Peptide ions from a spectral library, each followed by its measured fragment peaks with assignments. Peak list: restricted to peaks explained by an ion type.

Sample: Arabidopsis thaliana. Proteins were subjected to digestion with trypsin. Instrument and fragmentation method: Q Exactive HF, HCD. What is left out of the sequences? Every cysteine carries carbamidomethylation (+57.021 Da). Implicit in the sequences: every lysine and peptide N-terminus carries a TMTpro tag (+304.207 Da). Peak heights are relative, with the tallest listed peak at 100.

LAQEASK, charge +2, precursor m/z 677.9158
305.214, 88 intact tag
390.303, 16 a1
418.298, 37 b1
451.320, 100 y1
489.336, 20 b2
538.354, 16 y2
609.389, 19 y3
617.394, 15 b3
738.431, 10 y4
746.438, 19 b4
817.475, 11 b5
937.532, 30 y6
Confidence: 0.99

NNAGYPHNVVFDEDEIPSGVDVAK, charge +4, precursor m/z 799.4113
102.055, 9 imm(E)
120.081, 6 imm(F)
136.076, 8 imm(Y)
157.097, 11 internal-GV
167.082, 8 internal-PS-18
185.092, 16 internal-PS
224.103, 17 internal-PSG-18
235.119, 6 internal-PH
242.114, 22 internal-PSG
245.077, 9 internal-DE
272.124, 5 internal-GVD
305.214, 8 intact tag
313.187, 25 internal-NVV
341.182, 13 internal-PSGV
349.162, 6 internal-PHN
359.156, 8 internal-SGVD
448.230, 8 internal-PHNV
451.320, 67 y1
456.209, 43 internal-PSGVD
522.357, 100 y2
529.771, 19 b7^2+
533.300, 6 b2
538.818, 20 y8^2+
547.298, 6 internal-PHNVV
555.277, 8 internal-PSGVDV
586.792, 59 b8^2+
604.338, 8 b3
621.425, 31 y3
636.326, 65 b9^2+
661.358, 18 b4
677.345, 5 b10-17^2+
685.860, 44 b10^2+
736.452, 45 y4
759.394, 12 b11^2+
796.426, 15 a5
816.908, 21 b12^2+
824.422, 65 b5
835.520, 5 y5
881.428, 8 b13^2+
892.542, 10 y6
930.432, 6 b14-17^2+
938.942, 30 b14^2+
979.574, 8 y7
1003.463, 37 b15^2+
1060.005, 4 b16^2+
1076.627, 20 y8
Confidence: 0.99

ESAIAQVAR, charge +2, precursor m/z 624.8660
112.087, 9 imm(R-17)
158.093, 11 y1-17
175.119, 100 y1
305.215, 7 intact tag
592.326, 6 b3
705.412, 5 b4
776.448, 4 b5
815.474, 6 y8
Confidence: 0.85

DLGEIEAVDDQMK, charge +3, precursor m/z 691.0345
101.072, 4 imm(Q)
102.056, 15 imm(E)
143.118, 6 internal-LG-28
171.113, 6 internal-LG
173.092, 2 internal-EA-28
187.072, 3 internal-GE
201.087, 3 internal-EA
203.066, 2 internal-DD-28
215.103, 3 internal-VD
215.139, 2 internal-EI-28
231.062, 4 internal-DD
243.134, 10 internal-EI
244.093, 4 internal-DQ
286.139, 2 internal-AVD
305.215, 6 intact tag
359.120, 3 internal-DDQ
420.242, 10 b1
451.320, 50 y1
533.326, 10 b2
582.361, 23 y2
590.348, 12 b3
693.393, 9 y3-17
710.419, 5 y3
719.390, 100 b4
804.479, 3 a5
825.446, 5 y4
832.474, 24 b5
922.464, 2 y5-18
933.524, 2 a6
940.481, 8 y5
961.516, 18 b6
1032.554, 14 b7
Confidence: 0.99

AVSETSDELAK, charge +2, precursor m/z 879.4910
305.214, 36 intact tag
348.256, 20 a1
376.251, 100 b1
447.324, 14 a2
451.319, 76 y1
475.319, 55 b2
522.357, 49 y2
562.351, 22 b3
635.440, 27 y3
663.399, 8 a4
673.381, 6 b4-18
691.393, 38 b4
746.472, 7 y4-18
764.485, 32 y4
774.430, 3 b5-18
792.440, 22 b5
861.469, 4 b6-18
870.488, 8 p-18^2+
966.540, 17 y6
976.496, 4 b7-18
994.498, 43 b7
1067.588, 19 y7
1095.545, 9 a8
1123.541, 49 b8
1196.630, 6 y8
1208.629, 7 a9
1218.620, 3 b9-18
1236.626, 30 b9
1265.659, 3 y9-18
1283.661, 21 y9
1307.661, 23 b10
1382.730, 11 y10
Confidence: 0.99